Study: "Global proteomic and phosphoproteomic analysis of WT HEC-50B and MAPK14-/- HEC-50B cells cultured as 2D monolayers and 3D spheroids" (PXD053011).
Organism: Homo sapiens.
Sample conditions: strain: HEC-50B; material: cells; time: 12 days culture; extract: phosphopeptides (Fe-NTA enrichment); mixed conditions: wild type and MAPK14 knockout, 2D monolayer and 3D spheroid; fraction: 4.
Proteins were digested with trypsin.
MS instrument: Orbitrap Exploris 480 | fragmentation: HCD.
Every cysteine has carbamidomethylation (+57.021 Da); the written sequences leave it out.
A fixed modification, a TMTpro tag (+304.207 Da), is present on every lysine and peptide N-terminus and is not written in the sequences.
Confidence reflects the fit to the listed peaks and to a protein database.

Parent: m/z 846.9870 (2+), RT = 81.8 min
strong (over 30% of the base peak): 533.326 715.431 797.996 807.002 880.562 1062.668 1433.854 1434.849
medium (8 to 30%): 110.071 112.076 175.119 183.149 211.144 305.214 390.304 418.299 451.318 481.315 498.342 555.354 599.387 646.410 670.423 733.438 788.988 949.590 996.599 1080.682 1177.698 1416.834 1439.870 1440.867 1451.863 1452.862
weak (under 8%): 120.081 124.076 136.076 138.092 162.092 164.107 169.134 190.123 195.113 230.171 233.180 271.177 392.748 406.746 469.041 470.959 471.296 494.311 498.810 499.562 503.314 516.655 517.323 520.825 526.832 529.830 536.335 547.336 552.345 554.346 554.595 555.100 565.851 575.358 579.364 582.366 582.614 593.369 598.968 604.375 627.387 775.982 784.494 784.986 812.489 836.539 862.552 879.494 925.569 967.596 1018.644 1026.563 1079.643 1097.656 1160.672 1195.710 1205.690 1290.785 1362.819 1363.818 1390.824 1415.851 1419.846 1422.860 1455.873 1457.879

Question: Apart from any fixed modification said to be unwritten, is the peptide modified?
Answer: Yes, this peptide carries phosphorylation on S4.

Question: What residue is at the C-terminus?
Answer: R = arginine.

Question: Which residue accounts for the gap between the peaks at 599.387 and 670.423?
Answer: Spacing 71.036 -> alanine (A), residue mass 71.037.

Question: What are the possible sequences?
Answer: LDLS(ph)PLATPIIR
Reliability: very strong, 99%

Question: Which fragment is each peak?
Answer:
798.00 → prec-H3PO4 2+
880.56 → y8
1062.67 → y10-H3PO4
715.43 → b4-H3PO4
533.33 → b2
498.34 → y4
418.30 → b1
175.12 → y1
599.39 → y5
305.21 → intact tag
1177.70 → y11-H3PO4
481.32 → y4-NH3
670.42 → y6
949.59 → y9-H3PO4
646.41 → b3
211.14 → int PL
183.15 → int PL-CO
996.60 → b7-H3PO4
390.30 → a1
1097.66 → b8-H3PO4
862.55 → y8-H2O
271.18 → y2-NH3
925.57 → b6-H3PO4
582.37 → y5-NH3
812.49 → b5-H3PO4
593.37 → int PLATPI